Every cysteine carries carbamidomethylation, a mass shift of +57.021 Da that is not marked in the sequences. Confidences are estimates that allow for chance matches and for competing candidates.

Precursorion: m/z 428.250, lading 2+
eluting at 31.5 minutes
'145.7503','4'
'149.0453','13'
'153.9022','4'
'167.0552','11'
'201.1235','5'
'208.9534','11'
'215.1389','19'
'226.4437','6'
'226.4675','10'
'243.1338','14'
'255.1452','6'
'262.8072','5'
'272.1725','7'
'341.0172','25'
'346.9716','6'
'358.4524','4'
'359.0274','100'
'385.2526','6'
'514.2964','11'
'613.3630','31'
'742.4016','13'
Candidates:
#1 LEVEIPR - confident
Mods: none; Molecular formula: C38H66N10O12; Intensity explained: 34%; Bond coverage: 5 of 6; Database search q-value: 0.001; Precursor neutral mass: 854.485 Da; Order not shown by the fragments: P6-R7
Peak labels:
272.17 → y2
385.25 → y3
514.30 → y4
613.36 → y5
742.40 → y6
243.13 → b2
255.15 → y2-NH3
215.14 → a2

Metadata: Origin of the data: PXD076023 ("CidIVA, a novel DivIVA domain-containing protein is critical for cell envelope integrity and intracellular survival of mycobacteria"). FLAG immunoprecipitation from cell lysates; reduction with TCEP, alkylation with iodoacetamide, trypsin digestion 16 h at 37 °C, C18 cleanup; LC-MS/MS on Orbitrap, Proteome Discoverer results. Sample details: organism: Mycobacterium smegmatis; material: cell lysate immunoprecipitate; treatment: anti-FLAG pull-down; time: 12 h growth. Digestion: trypsin. Fragmentation was carried out by HCD, with orbitrap as the instrument.